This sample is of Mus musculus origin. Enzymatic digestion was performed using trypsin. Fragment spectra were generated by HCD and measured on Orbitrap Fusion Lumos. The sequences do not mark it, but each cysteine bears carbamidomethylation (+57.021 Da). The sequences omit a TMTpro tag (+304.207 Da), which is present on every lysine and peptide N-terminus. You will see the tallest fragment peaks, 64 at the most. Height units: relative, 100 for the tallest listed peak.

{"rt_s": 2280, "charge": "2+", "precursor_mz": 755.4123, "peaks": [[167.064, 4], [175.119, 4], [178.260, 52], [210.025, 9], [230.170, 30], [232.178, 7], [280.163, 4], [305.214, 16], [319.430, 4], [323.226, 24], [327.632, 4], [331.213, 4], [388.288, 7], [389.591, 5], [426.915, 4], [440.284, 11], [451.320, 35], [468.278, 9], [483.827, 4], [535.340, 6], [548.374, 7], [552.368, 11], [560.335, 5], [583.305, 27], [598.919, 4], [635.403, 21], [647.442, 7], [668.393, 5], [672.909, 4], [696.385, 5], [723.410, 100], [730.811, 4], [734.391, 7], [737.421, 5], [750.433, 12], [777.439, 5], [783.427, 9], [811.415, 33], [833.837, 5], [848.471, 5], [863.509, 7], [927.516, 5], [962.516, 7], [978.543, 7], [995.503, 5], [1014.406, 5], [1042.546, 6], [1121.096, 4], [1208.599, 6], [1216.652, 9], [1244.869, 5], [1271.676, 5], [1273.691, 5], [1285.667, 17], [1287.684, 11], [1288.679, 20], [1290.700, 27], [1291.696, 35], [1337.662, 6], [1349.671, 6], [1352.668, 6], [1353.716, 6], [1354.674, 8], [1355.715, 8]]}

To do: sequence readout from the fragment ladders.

With m/z 755.4123 and charge 2+, the precursor has a neutral mass of 1508.810 Da.

Starting from water plus a proton (19.018), the y series reads from the C-terminus:
y1 451.320: +432.302 = K(+304.21)
y2 552.368: +101.048 = T
y 927.516: +375.148 = an unresolved gap
y 1042.546: +115.030 = D
From the last y ion to the intact peptide (MH+): 467.27 = Y with the terminal +304.21

b series, N-terminal residue first, counted from a proton (1.007):
b1 468.278: +467.271 = Y with the terminal +304.21
b2 583.305: +115.027 = D
b3 696.385: +113.080 = L/I
b4 811.415: +115.030 = D
Difference between MH+ less water and the last b ion: 680.39 = an unresolved gap

Between the cleavages of b 811.415 and y 552.368, by the precursor mass: 147.04 = M(+15.99)

Matched to YDIDM[+15.9949]TK, 1508.804 Da calc. The masses do not tell L from I, so that choice is not read from the ladders.

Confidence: 99%
Assignments: y1+ +K = 451.320; y2+ +T = 552.368; y5+ +IDM[+15.9949] = 927.516; y6+ +D = 1042.546; b1+ +Y = 468.278; b2+ +D = 583.305; b3+ +I = 696.385; b4+ +D = 811.415; y2-NH3+ = 535.340; y3-CH4SO+ = 635.403; y4-CH4SO+ = 750.433; y6-CH4SO+ = 978.543; b6-CH4SO+ = 995.503; a1+ = 440.284; a3+ = 668.393; a4+ = 783.427; parent-CH4SO++ = 723.410; cleaved tag = 305.214